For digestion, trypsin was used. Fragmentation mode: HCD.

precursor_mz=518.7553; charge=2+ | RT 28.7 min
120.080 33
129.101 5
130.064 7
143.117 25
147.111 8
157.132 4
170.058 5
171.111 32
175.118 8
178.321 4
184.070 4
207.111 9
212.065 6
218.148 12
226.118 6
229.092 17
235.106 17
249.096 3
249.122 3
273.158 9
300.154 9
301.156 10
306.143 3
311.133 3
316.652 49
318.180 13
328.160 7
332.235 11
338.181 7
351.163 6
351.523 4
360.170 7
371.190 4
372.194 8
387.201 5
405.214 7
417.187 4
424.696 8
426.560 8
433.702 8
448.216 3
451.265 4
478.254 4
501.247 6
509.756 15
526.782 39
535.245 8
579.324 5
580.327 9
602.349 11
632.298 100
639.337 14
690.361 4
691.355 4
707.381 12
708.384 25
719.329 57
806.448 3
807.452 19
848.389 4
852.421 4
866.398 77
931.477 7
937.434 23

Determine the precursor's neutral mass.
1035.496 Da [(m/z − 1.00728) × 2].

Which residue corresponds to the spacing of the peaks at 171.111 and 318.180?
Between the peaks lies a gap of 147.069, matching phenylalanine (F), for which the residue mass is 147.068.

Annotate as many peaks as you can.
y1 +R = 175.118; y4 +SGE = 448.216; y5 +S = 535.245; y6 +P = 632.298; y6^2+ = 316.652; y7 +S = 719.329; y7^2+ = 360.170; y8 +F = 866.398; y8^2+ = 433.702; y9 +A = 937.434; b2 +VA = 171.111; b3 +F = 318.180; b4 +S = 405.214; y7-H2O^2+ = 351.163; y8-H2O = 848.389; y8-H2O^2+ = 424.696; b4-H2O = 387.201; a2 = 143.117; int(FS-CO) = 207.111; int(FS) = 235.106; int(AFS) = 306.143; immonium F = 120.080

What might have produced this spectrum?
  VAFSPSSGER 99%